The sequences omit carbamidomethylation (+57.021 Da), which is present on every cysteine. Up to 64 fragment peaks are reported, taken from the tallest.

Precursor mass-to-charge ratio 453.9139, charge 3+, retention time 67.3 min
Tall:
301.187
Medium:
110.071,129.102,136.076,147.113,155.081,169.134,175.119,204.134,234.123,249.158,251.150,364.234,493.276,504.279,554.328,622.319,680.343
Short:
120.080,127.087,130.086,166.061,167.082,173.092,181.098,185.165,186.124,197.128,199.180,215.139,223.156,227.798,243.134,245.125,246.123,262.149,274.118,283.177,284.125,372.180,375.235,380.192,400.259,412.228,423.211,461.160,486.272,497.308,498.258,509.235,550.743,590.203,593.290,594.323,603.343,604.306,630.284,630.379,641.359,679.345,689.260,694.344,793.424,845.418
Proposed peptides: {"LHLEEPSGPVPGK": 0.99}
Elemental formula: C61H98N16O19
Calculated monoisotopic mass: 1358.7194 Da
Backbone bonds with an ion: 11 of 12
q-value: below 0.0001
From protein: Receptor-interacting serine/threonine-protein kinase 3 (Ripk3, Q9QZL0)
Location: 347-359
Organism: Mus musculus
Residues whose order the peaks leave open: L1-H2
Labelled peaks: 110.071 imm H, 127.087 internal-GP-CO, 129.102 y1-H2O, 130.086 y1-NH3, 147.113 y1, 155.081 internal-GP, 169.134 internal-PV-CO, 186.124 y2-H2O, 197.128 internal-PV, 204.134 y2, 215.139 internal-LE-CO, 223.156 a2, 243.134 internal-LE, 249.158 y5^2+, 251.150 b2, 283.177 y3-H2O, 301.187 y3, 364.234 b3, 380.192 internal-HLE, 400.259 y4, 423.211 b8-H2O^2+, 493.276 b4, 497.308 y5, 509.235 internal-HLEE, 554.328 y6, 594.323 a5, 604.306 b5-H2O, 622.319 b5, 641.359 y7, 845.418 b8-H2O
Probable second peptide in the scan: YCHEVKPGEIVEISR (4+, m/z 454.73): 175.119 y1, 262.149 y2, 375.235 y3, 461.160 b3, 504.279 y4, 590.203 b4, 603.343 y5

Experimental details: The sample was taken from Mus musculus. The study asks how changes in global protein synthesis rates alter protein degradation and dilution rates in mammalian cells. It combines live-cell imaging and modelling with label-free proteomics of mouse fibroblasts (NIH/3T3) and mouse embryonic stem cells (CGR8) treated with cycloheximide or DMSO vehicle. Proteins were subjected to digestion with trypsin. The mass spectrometer used was Orbitrap Exploris 480, with HCD as the fragmentation method.